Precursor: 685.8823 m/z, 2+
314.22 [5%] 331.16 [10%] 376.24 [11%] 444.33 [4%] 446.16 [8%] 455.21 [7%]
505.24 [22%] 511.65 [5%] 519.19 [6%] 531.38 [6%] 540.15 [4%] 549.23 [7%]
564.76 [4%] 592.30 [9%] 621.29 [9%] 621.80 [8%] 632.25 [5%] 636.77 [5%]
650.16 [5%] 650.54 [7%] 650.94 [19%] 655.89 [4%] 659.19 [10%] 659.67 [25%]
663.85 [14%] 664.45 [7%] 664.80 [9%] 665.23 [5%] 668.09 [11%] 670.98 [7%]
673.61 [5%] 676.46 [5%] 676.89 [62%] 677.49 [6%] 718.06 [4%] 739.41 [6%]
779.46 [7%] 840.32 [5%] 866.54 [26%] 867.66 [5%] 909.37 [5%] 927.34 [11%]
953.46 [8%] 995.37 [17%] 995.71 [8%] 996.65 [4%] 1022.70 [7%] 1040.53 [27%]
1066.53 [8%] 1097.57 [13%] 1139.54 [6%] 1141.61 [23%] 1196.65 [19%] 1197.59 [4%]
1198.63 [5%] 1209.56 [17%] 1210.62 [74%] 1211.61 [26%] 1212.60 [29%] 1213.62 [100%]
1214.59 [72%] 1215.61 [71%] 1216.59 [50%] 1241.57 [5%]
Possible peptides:
#1 [+304.2071]-AESFTSLGVR [very high]
Modified residues: a TMTpro tag on the N-terminus | Elemental formula: C54[13C]7H100N14[15N]2O19 | Mass error: -1.9 ppm | Cleavages seen: 9 of 9 | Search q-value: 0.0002 | Protein: Uncharacterized protein (KY5_4847c, A0A291QEK5) | Protein positions: 108-117 | Protein's organism: Streptomyces formicae | Observed mass: 1369.750 Da | Residues whose order the peaks leave open: none
Peak assignments: 676.89: prec-18^2+ | 1040.53: b7 | 866.54: y8 | 505.24: b2 | 1196.65: b9 | 995.37: y9 | 1097.57: b8 | 376.24: b1 | 927.34: b6 | 331.16: y3 | 592.30: b3 | 779.46: y7 | 531.38: y5 | 739.41: b4 | 909.37: b6-18 | 840.32: b5 | 867.66: y8 M+1 | 314.22: y3-17 | 632.25: y6 | 444.33: y4 | 1197.59: b9 M+1

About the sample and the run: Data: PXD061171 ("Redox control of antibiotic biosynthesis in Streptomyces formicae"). Species of origin: Streptomyces formicae. Recorded for this sample: material: whole-cell biomass; medium: SFM agar; time: 5 days growth. The digestion used trypsin. The peptide ions were fragmented by CID; the mass spectrometer was Orbitrap Eclipse. Fragment tolerance: 0.5 m/z.